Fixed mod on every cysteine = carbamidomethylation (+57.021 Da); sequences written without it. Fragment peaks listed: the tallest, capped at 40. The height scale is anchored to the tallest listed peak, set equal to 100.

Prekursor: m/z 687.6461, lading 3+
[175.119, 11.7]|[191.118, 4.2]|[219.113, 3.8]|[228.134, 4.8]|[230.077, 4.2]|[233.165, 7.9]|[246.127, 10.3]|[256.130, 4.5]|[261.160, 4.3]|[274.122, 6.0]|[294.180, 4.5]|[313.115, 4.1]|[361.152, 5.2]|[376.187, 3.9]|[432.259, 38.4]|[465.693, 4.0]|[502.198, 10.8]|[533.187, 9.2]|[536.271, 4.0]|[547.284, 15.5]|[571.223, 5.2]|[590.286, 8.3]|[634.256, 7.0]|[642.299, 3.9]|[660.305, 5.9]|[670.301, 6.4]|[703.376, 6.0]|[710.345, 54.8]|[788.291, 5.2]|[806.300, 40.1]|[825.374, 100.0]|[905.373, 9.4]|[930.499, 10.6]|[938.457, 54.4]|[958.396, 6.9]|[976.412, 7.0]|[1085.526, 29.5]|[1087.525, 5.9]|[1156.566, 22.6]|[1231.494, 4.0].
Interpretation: CLSSGEGDVAFLDYDSAVR
Estimated probability: 0.99
Chemical formula: C87H133N23O33S | Calculated mass: 2059.9157 Da | Error: +0.4 ppm | Share of listed intensity explained: 81% | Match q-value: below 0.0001 | Precursor neutral mass: 2059.916 Da
Fragment ions:
175.119 y1
191.118 int(AF-28)
219.113 int(AF)
233.165 int(FL-28)
246.127 a2
261.160 int(FL)
274.122 b2
361.152 b3
376.187 int(FLD)
432.259 y4
547.284 y5
634.256 b6
710.345 y6
788.291 b8-18
806.300 b8
825.374 y7
905.373 b9
938.457 y8
958.396 b10-18
976.412 b10
1085.526 y9
1156.566 y10

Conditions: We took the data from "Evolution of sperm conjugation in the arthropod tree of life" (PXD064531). The study traces how sperm conjugation evolved across arthropods and uses comparative proteomics of spermatostyles (sperm conjugate structures) from true bugs to test for molecular convergence with beetles. Spermatostyles pooled from several males were prepared in two replicate samples per species, each split into four gel slices. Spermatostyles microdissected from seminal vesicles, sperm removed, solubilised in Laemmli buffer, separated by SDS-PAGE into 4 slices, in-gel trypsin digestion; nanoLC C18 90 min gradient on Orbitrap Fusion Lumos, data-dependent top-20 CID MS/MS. Sample conditions: organism: Cuerna striata; material: spermatostyles (pooled from several males); extract: SDS-PAGE gel slice, in-gel tryptic digest; fraction: gel slice 2. For digestion, trypsin was used. Acquisition instrument: Orbitrap Fusion Lumos.